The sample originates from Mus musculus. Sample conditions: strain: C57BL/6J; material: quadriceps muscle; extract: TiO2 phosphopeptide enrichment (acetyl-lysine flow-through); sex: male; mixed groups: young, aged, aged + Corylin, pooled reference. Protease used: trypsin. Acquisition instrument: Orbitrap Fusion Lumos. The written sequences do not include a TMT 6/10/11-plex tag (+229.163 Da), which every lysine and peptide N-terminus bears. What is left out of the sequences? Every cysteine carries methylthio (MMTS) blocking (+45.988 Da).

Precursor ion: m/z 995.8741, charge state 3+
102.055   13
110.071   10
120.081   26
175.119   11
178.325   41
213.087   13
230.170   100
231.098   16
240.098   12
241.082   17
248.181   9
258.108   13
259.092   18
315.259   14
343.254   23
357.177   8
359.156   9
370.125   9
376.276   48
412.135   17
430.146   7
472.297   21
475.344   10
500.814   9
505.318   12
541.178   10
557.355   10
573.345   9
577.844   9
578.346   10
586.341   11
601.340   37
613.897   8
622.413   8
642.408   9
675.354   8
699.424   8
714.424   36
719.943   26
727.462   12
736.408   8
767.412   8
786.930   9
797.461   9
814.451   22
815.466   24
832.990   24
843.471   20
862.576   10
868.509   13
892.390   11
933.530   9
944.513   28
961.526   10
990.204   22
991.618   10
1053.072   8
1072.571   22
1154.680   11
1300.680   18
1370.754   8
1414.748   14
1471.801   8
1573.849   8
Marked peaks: 376.276 y1+; 505.318 y2+; 862.576 y3+; 991.618 y4+; 1154.680 y5+; 577.844 y5++; 1370.754 y7+; 1471.801 y8+; 736.408 y8++; 786.930 y9++; 843.471 y10++; 343.254 b1+; 472.297 b2+; 601.340 b3+; 714.424 b4+; 815.466 b5+; 944.513 b6+; 1072.571 b7+; 1300.680 b9+; 797.461 b5-H2O+; 315.259 a1+; 573.345 a3+; 990.204 p-NH3+++; 213.087 int(TE-H2O); 231.098 int(TE); 240.098 int(EQ-H2O); 241.082 int(Q[Deamidated]E-H2O); 258.108 int(EQ); 259.092 int(Q[Deamidated]E); 357.177 int(QLD); 359.156 int(TEQ); 102.055 imm E; 230.170 whole tag; 578.346 y5++ isotope
Possible identities:
#1 IQ[Deamidated]EITEQLDITTSEYEKEK, 99%
Modified residues: deamidation on Q2; Formula: C123[13C]12H220N25[15N]3O46; Calculated mass: 2984.6050 Da; Precursor error: -1.5 ppm; Intensity explained: 63%; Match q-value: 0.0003; Neutral mass: 2984.600 Da; Order not shown by the fragments: L8-D9, S13-E14